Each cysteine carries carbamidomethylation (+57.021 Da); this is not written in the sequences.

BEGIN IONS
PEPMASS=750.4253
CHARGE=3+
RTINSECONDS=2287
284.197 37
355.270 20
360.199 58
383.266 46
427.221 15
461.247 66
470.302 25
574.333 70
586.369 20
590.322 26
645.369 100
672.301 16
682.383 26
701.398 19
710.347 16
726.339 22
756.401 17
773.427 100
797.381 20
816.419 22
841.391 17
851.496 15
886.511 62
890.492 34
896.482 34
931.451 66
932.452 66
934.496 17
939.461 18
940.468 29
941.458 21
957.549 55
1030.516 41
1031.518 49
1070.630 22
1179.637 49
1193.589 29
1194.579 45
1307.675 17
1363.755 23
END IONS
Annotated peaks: y3 at 360.199, y4 at 461.247, y5 at 574.333, y6 at 645.369, y7 at 773.427, y8 at 886.511, y9 at 957.549, y10 at 1070.630, y17^2 at 890.492, b3 at 284.197, b4 at 383.266, b5 at 470.302, b9 at 851.496, b12 at 1179.637, b14 at 1363.755, y7-NH3 at 756.401, a4 at 355.270
Proposed peptide: LGIVSPGQVQEALALQALTGQR 0.99
Modified residues: none; Elemental formula: C98H169N29O31; Mass error: +0.1 ppm; Matched intensity: 55%; Bond coverage: 12 of 21; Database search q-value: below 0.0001; Source protein: Response regulator/adenylate cyclase (MXAN_7396, Q1CVS0); Protein positions: 26-47; Observed mass: 2248.254 Da
Apparently also in the isolation window: MNPSELPAVLYVDDDALNLR [z=3] - y5 at 586.369, b6 at 672.301, y6 at 701.398, y7 at 816.419, y8 at 931.451, b9 at 939.461, y9 at 1030.516, y10 at 1193.589

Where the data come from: Sample from Myxococcus xanthus DK 1622. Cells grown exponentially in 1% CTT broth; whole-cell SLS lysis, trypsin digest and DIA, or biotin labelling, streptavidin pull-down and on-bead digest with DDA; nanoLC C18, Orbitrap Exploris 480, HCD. Recorded for this sample: strain: DK1622 background; material: cells. The protease here was trypsin. Instrument: Orbitrap Exploris 480 (fragmentation by HCD).